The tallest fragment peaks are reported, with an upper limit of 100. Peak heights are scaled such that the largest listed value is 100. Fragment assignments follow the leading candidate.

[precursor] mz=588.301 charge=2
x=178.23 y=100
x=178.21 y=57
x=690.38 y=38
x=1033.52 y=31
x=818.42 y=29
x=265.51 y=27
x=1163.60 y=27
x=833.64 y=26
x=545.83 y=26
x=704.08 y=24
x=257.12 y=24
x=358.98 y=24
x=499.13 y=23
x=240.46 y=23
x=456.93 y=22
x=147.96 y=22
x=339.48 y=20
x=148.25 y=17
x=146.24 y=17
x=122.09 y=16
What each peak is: 690.38 (y(4)) | 818.42 (y(5) +Q) | 1033.52 (y(7) +NT) | 257.12 (b(3) +AAN)
Putative IDs:
  AANTQK(+114.04)C(+57.02)IR	secure
PTMs: a diglycine remnant of ubiquitin on K6 and carbamidomethylation on C7
Chemical formula: C46H82N18O16S
Theoretical neutral mass: 1174.5877 Da
Share of listed intensity explained: 20%
Bonds covered: 4 of 8
Protein: Alanine--tRNA ligase, cytoplasmic (AARS1, P49588)
Position in protein: 69-77
Protein's organism: Homo sapiens
Measured neutral mass: 1174.587 Da
Order not shown by the fragments: K6-R9

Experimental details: Source organism: Homo sapiens. Sample conditions: strain: HEK293T; material: cells; genotype: mysterin RING finger mutant (H4014N) overexpression; extract: K-ε-GG ubiquitin remnant peptide enrichment. enzyme=trypsin. For these measurements the instrument was Orbitrap Fusion Lumos and fragmentation was done by HCD.